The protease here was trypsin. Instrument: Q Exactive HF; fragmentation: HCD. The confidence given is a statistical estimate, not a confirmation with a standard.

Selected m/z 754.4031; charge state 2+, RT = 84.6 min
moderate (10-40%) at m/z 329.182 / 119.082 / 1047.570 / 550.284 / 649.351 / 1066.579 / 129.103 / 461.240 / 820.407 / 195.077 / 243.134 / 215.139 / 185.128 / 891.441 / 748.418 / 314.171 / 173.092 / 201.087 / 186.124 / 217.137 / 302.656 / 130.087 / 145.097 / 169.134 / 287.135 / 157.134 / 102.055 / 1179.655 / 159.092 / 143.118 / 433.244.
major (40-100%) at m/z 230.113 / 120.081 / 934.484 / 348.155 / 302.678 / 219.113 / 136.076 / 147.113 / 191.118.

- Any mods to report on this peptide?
  The answer is no.

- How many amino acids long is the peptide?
  It contains 14 residues.

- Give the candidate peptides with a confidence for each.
  FAELLGEVVTNSTK
ID confidence: very strong

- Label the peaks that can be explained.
  102.055	imm E
120.081	imm F
129.103	y1-H2O
130.087	y1-NH3
147.113	y1
173.092	int AE-CO
191.118	a2
201.087	int AE
215.139	int EL-CO
219.113	b2
243.134	int EL
314.171	int AEL
348.155	b3
433.244	a4
461.240	b4
550.284	y5
649.351	y6
748.418	y7
934.484	y9
1047.570	y10

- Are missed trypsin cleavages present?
  None.

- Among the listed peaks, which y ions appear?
  y1, y5, y6, y7, y9 and y10.

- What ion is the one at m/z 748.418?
  mz=748.418; ion=y7; description=the last 7 residues (VVTNSTK), charge 1+